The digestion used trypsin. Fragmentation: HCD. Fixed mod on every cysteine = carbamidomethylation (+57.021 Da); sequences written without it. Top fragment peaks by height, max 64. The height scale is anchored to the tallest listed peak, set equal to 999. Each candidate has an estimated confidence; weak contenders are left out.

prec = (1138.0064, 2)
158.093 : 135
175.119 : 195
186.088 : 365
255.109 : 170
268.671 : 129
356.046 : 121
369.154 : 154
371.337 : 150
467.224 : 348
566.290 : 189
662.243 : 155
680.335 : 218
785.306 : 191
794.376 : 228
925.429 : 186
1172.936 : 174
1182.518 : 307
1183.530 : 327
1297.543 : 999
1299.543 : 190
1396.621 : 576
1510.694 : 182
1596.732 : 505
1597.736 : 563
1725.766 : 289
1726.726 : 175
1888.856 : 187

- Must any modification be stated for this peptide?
  No modification to report.

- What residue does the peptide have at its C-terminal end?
  Arginine, symbol R.

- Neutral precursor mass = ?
  Subtract 1.00728 from the m/z and multiply the result by 2: 2273.998 Da.

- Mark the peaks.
  175.119 = y1 +R, 467.224 = y3 +YE, 566.290 = y4 +V, 680.335 = y5 +N, 794.376 = y6 +N, 925.429 = y7 +M, 1182.518 = y9 +QE, 1297.543 = y10 +D, 1396.621 = y11 +V, 1596.732 = y13 +SL, 1725.766 = y14 +E, 1888.856 = y15 +Y, 186.088 = b2 +NA, 255.109 = b3-H2O, 369.154 = b4-H2O, 662.243 = b6-NH3, 158.093 = a2, 1183.530 = y9 M+1, 1597.736 = y13 M+1

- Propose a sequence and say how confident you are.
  {"NASNYESLVDQEMNNVYER": "99%"}

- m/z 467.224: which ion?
  The peak at m/z 467.224 comes from y3, that is, the last 3 residues (YER), charge 1+.

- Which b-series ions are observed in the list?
  b2.

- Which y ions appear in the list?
  y1, y3, y4, y5, y6, y7, y9, y10, y11, y13, y14 and y15.